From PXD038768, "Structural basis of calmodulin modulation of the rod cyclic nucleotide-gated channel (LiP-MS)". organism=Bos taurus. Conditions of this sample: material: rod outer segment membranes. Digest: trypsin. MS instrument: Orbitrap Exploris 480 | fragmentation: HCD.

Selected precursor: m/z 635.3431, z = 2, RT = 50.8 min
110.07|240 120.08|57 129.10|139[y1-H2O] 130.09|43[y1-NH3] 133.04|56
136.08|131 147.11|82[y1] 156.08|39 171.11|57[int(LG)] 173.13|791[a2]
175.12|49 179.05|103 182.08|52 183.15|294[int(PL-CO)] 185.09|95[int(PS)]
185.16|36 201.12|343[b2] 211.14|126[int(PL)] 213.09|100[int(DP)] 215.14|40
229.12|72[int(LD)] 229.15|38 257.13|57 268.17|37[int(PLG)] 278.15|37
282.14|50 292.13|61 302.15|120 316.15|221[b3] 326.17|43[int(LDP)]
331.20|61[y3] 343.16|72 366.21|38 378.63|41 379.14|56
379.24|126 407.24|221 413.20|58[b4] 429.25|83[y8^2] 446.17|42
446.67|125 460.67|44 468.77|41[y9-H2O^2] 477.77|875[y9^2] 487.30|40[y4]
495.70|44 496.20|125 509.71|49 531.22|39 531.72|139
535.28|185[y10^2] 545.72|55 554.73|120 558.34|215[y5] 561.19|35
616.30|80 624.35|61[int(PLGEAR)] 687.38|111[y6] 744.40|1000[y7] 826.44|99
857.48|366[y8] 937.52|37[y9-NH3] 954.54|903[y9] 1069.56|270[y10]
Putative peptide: SLDPLGEARPSK - almost certain, 99%
PTMs: none
Calculated mass: 1268.6725 Da
Bond coverage: 9 of 11
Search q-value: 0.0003
Source protein: Sodium/potassium/calcium exchanger 1 (SLC24A1, Q28139)
Termini: one end was not made by the enzyme